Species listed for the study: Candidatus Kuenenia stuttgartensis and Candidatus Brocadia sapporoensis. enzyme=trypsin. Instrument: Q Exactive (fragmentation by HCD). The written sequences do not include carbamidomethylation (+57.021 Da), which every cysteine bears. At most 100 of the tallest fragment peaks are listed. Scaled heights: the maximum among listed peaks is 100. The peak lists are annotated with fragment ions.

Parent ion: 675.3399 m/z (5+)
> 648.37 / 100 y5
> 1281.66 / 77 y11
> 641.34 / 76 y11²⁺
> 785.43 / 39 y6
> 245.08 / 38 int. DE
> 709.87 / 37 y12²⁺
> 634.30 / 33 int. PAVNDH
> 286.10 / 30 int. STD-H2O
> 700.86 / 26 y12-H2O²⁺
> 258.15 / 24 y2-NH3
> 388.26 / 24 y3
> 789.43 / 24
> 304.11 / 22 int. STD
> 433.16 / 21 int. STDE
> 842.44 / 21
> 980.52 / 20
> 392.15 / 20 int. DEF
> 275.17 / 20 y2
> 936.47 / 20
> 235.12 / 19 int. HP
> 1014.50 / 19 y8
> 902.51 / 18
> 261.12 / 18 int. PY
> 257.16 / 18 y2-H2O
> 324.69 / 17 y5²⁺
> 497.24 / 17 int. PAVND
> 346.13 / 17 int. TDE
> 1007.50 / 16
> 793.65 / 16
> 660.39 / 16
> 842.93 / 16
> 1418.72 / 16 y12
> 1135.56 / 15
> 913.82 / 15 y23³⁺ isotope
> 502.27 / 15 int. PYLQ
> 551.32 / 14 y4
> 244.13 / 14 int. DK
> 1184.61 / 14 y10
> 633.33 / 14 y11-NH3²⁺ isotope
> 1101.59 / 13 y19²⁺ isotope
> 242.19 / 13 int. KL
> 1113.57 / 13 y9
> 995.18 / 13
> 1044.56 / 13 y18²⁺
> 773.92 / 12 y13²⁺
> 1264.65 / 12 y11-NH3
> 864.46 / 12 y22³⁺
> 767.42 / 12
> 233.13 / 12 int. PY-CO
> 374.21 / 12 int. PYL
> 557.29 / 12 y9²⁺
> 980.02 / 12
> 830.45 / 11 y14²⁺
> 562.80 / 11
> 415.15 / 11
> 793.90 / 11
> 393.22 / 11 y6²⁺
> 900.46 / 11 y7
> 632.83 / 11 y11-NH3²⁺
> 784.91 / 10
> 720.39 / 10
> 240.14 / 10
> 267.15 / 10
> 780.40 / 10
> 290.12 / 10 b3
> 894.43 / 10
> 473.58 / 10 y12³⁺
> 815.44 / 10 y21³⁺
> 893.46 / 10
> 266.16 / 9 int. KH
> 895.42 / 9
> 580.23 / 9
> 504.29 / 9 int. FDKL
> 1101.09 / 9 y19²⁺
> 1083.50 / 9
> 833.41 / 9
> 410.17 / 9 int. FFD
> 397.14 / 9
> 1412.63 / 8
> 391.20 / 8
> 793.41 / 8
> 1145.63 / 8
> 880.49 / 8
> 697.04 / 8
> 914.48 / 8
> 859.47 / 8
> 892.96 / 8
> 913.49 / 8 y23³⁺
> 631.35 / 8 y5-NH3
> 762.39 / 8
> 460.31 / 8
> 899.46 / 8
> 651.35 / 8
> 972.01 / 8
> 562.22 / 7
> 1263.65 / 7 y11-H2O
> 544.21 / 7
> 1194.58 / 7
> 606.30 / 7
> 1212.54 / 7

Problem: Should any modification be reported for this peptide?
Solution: None to report.

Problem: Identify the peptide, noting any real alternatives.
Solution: AMSTDEFFDKLEAEVLKHPAVNDHPYLQK - 99%

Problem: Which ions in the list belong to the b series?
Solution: b3.